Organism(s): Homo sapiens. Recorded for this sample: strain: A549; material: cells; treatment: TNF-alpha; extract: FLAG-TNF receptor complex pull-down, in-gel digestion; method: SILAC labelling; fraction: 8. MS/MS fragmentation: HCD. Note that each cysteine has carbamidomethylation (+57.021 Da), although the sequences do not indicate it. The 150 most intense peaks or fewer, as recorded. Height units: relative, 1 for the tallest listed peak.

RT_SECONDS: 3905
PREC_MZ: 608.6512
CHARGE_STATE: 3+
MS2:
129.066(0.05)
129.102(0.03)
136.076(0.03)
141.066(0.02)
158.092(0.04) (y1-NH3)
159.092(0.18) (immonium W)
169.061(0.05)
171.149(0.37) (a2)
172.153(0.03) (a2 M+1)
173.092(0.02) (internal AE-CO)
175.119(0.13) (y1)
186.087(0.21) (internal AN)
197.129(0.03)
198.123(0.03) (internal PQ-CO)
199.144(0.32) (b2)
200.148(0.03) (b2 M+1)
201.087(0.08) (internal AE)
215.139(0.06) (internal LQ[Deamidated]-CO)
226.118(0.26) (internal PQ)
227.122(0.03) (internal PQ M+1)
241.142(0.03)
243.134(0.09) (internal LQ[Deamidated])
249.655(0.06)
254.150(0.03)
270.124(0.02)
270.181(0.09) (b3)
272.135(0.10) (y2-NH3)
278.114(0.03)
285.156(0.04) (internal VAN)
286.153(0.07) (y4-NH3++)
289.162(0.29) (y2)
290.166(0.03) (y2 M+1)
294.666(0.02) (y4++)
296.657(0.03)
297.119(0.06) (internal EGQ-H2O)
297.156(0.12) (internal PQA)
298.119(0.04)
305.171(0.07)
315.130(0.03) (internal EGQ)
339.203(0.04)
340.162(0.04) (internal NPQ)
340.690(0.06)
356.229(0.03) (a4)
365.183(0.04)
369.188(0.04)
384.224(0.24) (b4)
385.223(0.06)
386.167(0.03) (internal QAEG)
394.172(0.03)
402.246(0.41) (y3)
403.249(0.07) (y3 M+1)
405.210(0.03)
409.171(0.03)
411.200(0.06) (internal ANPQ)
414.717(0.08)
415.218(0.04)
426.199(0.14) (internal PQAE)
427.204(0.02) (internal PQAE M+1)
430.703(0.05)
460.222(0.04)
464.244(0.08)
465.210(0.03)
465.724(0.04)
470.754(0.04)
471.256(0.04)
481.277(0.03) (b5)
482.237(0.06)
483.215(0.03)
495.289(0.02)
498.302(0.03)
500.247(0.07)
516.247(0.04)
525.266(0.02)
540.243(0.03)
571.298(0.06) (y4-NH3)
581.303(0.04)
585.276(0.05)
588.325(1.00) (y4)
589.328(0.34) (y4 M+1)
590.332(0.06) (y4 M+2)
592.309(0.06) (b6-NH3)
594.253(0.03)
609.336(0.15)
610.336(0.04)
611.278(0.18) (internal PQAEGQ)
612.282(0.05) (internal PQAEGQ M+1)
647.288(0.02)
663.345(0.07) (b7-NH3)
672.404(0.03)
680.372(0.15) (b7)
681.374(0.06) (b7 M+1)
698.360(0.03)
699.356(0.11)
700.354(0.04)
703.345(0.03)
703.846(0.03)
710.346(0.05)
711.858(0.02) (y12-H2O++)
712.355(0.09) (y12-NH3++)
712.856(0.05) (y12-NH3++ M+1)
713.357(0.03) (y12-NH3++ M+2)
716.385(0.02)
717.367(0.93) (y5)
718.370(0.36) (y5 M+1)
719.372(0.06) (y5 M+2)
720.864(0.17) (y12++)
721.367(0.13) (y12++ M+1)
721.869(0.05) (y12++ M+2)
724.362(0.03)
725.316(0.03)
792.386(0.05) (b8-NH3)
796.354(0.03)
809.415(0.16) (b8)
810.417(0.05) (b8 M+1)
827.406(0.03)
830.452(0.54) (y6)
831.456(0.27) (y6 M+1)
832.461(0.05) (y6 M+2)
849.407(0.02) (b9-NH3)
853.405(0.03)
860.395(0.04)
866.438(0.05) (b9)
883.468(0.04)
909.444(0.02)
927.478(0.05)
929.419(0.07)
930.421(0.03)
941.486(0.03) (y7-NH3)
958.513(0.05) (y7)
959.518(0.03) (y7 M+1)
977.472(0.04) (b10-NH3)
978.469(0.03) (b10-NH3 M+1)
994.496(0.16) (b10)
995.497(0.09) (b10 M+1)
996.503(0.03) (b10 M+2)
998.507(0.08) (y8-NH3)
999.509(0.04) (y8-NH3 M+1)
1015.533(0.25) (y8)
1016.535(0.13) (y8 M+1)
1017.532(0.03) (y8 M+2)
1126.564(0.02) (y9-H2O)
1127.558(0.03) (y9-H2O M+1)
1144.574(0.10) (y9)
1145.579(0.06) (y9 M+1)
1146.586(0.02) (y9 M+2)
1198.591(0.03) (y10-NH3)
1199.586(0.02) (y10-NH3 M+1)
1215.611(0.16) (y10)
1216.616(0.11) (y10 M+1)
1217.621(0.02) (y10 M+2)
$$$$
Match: VVANPQAEGQLQ[Deamidated]WLNR (confidence 99%)
Mods: deamidation on Q12
Chemical formula: C80H126N24O25
Intensity explained: 80%
Backbone bonds with an ion: 14 of 15
From protein: Tumor necrosis factor (TNF, P01375)
Protein positions: 92-107
Measured neutral mass: 1822.932 Da
Residues the ladder does not order: none